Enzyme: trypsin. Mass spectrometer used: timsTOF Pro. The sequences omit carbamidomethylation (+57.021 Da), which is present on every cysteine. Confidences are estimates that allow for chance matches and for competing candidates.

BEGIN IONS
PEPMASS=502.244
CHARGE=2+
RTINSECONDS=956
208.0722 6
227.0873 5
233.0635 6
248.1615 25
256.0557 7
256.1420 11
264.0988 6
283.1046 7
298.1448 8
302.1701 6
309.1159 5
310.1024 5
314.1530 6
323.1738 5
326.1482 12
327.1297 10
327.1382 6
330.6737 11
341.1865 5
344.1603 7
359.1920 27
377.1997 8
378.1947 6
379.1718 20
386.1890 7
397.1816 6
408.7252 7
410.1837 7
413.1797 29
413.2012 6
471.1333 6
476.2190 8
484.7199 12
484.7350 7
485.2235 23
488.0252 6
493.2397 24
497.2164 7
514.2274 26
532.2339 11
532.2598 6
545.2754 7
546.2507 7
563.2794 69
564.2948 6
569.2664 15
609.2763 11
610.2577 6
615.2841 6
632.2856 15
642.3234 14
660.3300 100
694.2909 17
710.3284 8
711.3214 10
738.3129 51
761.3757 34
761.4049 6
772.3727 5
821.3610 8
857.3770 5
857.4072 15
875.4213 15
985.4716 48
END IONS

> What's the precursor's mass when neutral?
Result 1002.473 Da; calc: (m/z − 1.00728) × 2.

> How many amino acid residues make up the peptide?
Number of residues: 8.

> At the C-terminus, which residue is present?
Lysine (K).

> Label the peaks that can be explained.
[(248.1615, "y_2 +TK"), (377.1997, "y_3 +E"), (563.2794, "y_4 +W"), (660.3300, "y_5 +P"), (330.6737, "y_5^2"), (761.3757, "y_6 +T"), (875.4213, "y_7 +N"), (344.1603, "b_3 +QNT"), (857.3770, "b_7"), (359.1920, "y_3-H2O"), (545.2754, "y_4-H2O"), (546.2507, "y_4-NH3"), (642.3234, "y_5-H2O"), (857.4072, "y_7-H2O"), (326.1482, "b_3-H2O"), (327.1297, "b_3-NH3"), (609.2763, "b_5-H2O"), (610.2577, "b_5-NH3"), (738.3129, "b_6-H2O"), (493.2397, "parent-H2O^2"), (413.1797, "PWE internal"), (514.2274, "TPWE internal")]

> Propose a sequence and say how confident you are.
#1 QNTPWETK | 99%